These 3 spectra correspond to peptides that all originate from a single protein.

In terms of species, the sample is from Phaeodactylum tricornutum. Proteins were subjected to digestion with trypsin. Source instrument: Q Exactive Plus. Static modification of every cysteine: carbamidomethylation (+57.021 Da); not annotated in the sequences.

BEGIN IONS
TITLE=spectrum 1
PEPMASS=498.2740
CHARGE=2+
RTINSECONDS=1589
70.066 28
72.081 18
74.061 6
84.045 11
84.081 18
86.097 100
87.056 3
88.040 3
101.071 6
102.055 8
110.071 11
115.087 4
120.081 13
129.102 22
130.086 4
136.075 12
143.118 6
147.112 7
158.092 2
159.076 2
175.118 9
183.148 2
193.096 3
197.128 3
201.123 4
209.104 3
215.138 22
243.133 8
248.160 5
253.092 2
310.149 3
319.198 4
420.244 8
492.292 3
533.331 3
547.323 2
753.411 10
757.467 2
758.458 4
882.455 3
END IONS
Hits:
* LEGYITATK - 99%
Labelled peaks:
imm(L/I) 86.097
a2 215.138
y1-H2O 129.102
imm(K-NH3) 84.081
imm(Y) 136.075
imm(E-H2O) 84.045
y7 753.411
y4 420.244
imm(E) 102.055
b2 243.133
y1 147.112
imm(T) 74.061
y2 248.160
y1-NH3 130.086
y3 319.198
y8 882.455
y5 533.331

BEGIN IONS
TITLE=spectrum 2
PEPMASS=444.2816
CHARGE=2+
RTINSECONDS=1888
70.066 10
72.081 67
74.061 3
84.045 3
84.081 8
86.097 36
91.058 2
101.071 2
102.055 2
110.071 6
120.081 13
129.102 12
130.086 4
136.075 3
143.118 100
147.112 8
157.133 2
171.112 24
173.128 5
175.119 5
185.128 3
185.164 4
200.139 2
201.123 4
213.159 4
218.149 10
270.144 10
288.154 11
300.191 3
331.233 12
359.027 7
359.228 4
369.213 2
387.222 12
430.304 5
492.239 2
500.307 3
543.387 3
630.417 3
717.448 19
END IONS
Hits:
* AVSSLVLAK - 99%
Labelled peaks:
a2 143.118
imm(V) 72.081
imm(L/I) 86.097
b2 171.112
y7 717.448
y3 331.233
internal VSSL 387.222
y1-H2O 129.102
internal SSL 288.154
y2 218.149
internal SSL-H2O 270.144
y1 147.112
imm(K-NH3) 84.081
y4 430.304
internal LV 213.159
internal LV-CO 185.164
y7 2+ 359.228
y2-NH3 201.123
y1-NH3 130.086
y6 630.417
internal SLV 300.191
internal LA 185.128
y5 543.387
y2-H2O 200.139
internal LA-CO 157.133

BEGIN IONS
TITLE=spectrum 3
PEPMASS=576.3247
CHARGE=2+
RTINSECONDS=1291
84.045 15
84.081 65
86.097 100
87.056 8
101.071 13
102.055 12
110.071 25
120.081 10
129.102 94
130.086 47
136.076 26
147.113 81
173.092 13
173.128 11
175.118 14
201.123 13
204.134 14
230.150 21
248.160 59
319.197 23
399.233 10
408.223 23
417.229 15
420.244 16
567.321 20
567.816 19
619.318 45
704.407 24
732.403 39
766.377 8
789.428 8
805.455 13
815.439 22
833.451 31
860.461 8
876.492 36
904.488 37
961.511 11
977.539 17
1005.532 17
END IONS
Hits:
* RLEGYITATK - 99%
Labelled peaks:
imm(L/I) 86.097
y1-H2O 129.102
y1 147.113
imm(K-NH3) 84.081
y2 248.160
y1-NH3 130.086
b5 619.318
b6 732.403
b8 904.488
a8 876.492
b7 833.451
imm(Y) 136.076
a6 704.407
b7-H2O 2+ 408.223
y3 319.197
b7-H2O 815.439
y2-H2O 230.150
precursor-H2O 2+ 567.321
a9 977.539
b9 1005.532
y4 420.244
imm(E-H2O) 84.045
b7 2+ 417.229
internal TA 173.092
a7 805.455
imm(E) 102.055
b3 399.233

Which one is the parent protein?
Histidine biosynthesis HisG C-terminal domain-containing protein (PTTT1_LOCUS27229, A0A8J9X5P9).

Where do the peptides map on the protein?
RLEGYITATK (35-44), LEGYITATK (36-44), AVSSLVLAK (82-90).

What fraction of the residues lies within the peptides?
A total of 19 of 117 residues (16%).